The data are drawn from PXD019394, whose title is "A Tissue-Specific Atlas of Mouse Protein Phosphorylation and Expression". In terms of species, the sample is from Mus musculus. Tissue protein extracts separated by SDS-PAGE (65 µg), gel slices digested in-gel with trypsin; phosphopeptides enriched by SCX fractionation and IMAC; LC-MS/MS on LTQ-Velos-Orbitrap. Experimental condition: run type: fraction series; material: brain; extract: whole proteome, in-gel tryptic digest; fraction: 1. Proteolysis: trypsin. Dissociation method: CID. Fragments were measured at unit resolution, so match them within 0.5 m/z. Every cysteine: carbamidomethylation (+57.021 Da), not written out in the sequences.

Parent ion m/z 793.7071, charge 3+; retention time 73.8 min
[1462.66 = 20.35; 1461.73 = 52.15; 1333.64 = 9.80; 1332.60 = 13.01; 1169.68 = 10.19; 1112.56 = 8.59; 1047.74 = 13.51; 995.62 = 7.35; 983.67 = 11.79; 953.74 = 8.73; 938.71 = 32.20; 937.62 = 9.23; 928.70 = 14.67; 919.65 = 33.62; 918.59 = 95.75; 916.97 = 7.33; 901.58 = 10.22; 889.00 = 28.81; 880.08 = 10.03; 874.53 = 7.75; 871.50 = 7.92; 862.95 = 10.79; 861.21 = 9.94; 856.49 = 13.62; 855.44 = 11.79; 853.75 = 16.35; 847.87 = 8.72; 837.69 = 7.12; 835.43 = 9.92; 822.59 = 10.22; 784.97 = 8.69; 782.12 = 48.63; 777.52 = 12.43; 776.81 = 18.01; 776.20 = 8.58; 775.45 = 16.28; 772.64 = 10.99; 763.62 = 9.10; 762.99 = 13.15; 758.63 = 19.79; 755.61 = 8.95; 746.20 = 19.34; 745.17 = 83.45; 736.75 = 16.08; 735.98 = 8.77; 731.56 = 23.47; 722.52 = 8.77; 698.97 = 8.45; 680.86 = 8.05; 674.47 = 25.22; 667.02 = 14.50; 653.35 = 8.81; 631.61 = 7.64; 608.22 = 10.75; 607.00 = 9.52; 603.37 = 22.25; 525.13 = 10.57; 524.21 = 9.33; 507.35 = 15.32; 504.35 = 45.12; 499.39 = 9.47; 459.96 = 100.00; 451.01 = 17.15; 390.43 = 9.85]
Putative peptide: YFTICGLQEGYEPFAVNTNR 99%
PTMs: only the fixed ones; Calculated monoisotopic mass: 2378.1001 Da; Error: -0.3 ppm; Matched intensity: 58%; Bonds covered: 11 of 19; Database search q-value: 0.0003; Species: Mus musculus; Observed mass: 2378.099 Da
Explained peaks: 390.43 -> y3+, 459.96 -> y8++, 504.35 -> y4+, 507.35 -> b4-H2O+, 603.37 -> y5+, 667.02 -> b11++, 674.47 -> y6+, 698.97 -> y12++, 722.52 -> b12-H2O++, 731.56 -> b12++, 762.99 -> y13++, 847.87 -> y15++, 853.75 -> b14++, 855.44 -> b7+, 880.08 -> b15-H2O++, 889.00 -> b15++, 901.58 -> y8-NH3+, 918.59 -> y8+, 919.65 -> y8+ M+1, 938.71 -> b16++, 983.67 -> b8+, 995.62 -> b17++, 1047.74 -> y9+, 1112.56 -> b9+, 1169.68 -> b10+, 1332.60 -> b11+, 1333.64 -> b11+ M+1, 1461.73 -> b12+, 1462.66 -> b12+ M+1